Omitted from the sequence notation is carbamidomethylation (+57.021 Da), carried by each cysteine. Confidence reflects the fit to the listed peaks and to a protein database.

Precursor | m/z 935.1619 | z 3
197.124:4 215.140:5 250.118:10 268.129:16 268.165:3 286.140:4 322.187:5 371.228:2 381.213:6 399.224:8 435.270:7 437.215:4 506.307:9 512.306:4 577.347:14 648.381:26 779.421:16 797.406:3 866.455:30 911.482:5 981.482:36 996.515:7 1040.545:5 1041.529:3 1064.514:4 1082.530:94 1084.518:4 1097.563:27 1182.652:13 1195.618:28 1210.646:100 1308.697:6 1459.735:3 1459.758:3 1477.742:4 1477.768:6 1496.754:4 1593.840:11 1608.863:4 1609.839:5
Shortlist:
- LTAFELVHEGIPSTLITDSMAAALFR (prob. 99%)
Mods: none
Chemical formula: C127H203N31O38S
Theoretical neutral mass: 2802.4626 Da
Precursor error: +0.5 ppm
Backbone bonds with an ion: 15 of 25
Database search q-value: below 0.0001
Neutral mass: 2802.464 Da
Order not fixed by the main ion series: L1-T2, A3-E9, P12-T14, F25-R26
Fragment annotation:
215.140,b2
268.129,internal PST-H2O
268.165,b3-H2O
286.140,internal PST
322.187,y2
399.224,internal IPST
435.270,y3
437.215,internal HEGI
506.307,y4
512.306,internal PSTLI
577.347,y5
648.381,y6
779.421,y7
797.406,y15^2+
866.455,y8
981.482,y9
1040.545,b9
1064.514,y10-H2O
1082.530,y10
1097.563,b10
1182.652,a11
1195.618,y11
1210.646,b11
1308.697,y12
1477.768,b14-H2O
1593.840,y15
1608.863,b15

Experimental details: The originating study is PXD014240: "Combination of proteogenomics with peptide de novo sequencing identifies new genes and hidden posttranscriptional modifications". In terms of species, the sample is from Sordaria macrospora. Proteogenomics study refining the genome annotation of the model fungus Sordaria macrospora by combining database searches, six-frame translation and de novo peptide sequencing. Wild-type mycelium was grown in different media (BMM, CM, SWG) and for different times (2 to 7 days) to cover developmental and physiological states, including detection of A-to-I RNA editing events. The peptides result from digestion with trypsin.